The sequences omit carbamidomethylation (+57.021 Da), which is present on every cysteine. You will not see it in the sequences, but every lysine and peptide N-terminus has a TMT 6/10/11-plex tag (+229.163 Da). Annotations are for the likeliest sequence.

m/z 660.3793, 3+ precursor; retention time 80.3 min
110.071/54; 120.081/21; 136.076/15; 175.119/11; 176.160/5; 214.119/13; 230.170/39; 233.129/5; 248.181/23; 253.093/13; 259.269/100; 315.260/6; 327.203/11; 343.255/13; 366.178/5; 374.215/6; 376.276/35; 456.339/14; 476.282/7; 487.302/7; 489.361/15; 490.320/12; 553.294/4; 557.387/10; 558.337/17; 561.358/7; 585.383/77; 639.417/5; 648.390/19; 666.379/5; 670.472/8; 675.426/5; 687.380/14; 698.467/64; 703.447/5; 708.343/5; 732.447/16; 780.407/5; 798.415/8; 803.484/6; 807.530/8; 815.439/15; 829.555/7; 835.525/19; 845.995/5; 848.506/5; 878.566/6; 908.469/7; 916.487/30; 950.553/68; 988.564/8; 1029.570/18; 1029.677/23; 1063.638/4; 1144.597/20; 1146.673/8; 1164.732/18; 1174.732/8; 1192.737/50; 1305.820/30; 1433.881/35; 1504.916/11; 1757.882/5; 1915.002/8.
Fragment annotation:
175.119  y1+
374.215  y3+
487.302  y4+
558.337  y5+
687.380  y6+
815.439  y7+
916.487  y8+
1029.570  y9+
1144.597  y10+
343.255  b1+
456.339  b2+
585.383  b3+
698.467  b4+
835.525  b5+
950.553  b6+
1063.638  b7+
798.415  y7-NH3+
1146.673  b8-H2O+
315.260  a1+
557.387  a3+
670.472  a4+
807.530  a5+
253.093  HD internal
366.178  LHD internal
110.071  imm H
230.170  intact tag
Call: LLELHDLTQEALAQR, highly likely
Modifications: only the fixed ones
Calculated mass: 1978.1050 Da
Mass error: +5.6 ppm
Backbone bonds with an ion: 13 of 14
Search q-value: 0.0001

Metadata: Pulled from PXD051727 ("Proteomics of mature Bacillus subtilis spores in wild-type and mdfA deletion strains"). This one is from Bacillus subtilis PY79. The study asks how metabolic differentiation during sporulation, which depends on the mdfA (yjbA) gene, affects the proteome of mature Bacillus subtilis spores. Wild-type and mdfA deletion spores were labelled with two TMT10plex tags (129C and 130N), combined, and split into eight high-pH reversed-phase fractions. Sample conditions: strain: PY79; material: mature spores; extract: high pH reversed-phase peptide fraction; fraction: 5. Proteins were proteolysed with trypsin. Data were collected on Orbitrap Fusion.